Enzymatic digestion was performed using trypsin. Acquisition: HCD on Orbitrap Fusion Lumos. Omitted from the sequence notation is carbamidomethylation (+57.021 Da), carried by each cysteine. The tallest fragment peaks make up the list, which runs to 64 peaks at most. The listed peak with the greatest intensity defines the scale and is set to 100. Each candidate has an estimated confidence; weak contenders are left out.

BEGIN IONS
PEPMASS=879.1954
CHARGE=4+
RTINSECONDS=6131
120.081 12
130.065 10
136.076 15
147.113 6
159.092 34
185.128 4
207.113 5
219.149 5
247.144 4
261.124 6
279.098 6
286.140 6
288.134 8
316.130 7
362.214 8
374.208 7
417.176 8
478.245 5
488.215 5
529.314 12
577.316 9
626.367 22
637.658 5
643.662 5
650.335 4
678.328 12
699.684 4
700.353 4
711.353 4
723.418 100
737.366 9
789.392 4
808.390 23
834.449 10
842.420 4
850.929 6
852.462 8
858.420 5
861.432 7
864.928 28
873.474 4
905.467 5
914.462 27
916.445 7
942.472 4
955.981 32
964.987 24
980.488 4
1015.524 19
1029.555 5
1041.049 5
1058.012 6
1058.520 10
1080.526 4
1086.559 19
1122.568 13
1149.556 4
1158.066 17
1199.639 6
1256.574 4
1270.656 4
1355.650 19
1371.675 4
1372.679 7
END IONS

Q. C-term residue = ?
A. It is lysine (K).

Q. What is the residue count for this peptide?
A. Residues: 31.

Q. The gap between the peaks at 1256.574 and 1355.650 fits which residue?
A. The observed gap, 99.076, agrees with the residue mass of valine (V), 99.068.

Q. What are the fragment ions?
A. [(147.113, "y1+ +K"), (529.314, "y4+ +PWV"), (626.367, "y5+ +P"), (723.418, "y6+ +P"), (362.214, "y6++"), (852.462, "y7+ +E"), (1015.524, "y8+ +Y"), (1086.559, "y9+ +A"), (1199.639, "y10+ +I"), (247.144, "b2+ +VF"), (916.445, "b9+"), (1256.574, "b12+ +PDQ"), (1355.650, "b13+ +V"), (678.328, "b13++"), (808.390, "b15++ +PY"), (864.928, "b16++ +I"), (914.462, "b17++ +V"), (964.987, "b18++ +T"), (643.662, "b18+++"), (1158.066, "b21++ +WEA"), (834.449, "y7-H2O+"), (955.981, "b18-H2O++"), (1149.556, "b21-NH3++"), (219.149, "a2+"), (185.128, "AI internal"), (261.124, "PY internal"), (288.134, "TW internal"), (316.130, "WE internal"), (374.208, "PYI internal"), (417.176, "TWE internal"), (478.245, "PPPW internal"), (488.215, "TWEA internal"), (577.316, "PPPWV internal"), (120.081, "Imm-F"), (136.076, "Imm-Y"), (159.092, "Imm-W")]

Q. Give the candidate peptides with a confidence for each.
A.
- VFSPGPHGHPDQVPYIVTWEAIAYEPPPWVK 99%

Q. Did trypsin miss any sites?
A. None were missed.

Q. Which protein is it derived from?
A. Gag-Pol polyprotein (A0A240FAT1), residues 68 to 98; the same sequence is also encoded elsewhere (other genes: 11).

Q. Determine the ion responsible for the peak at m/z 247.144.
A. For m/z 247.144, the assignment is b2+: the first 2 residues (VF), charge 1+.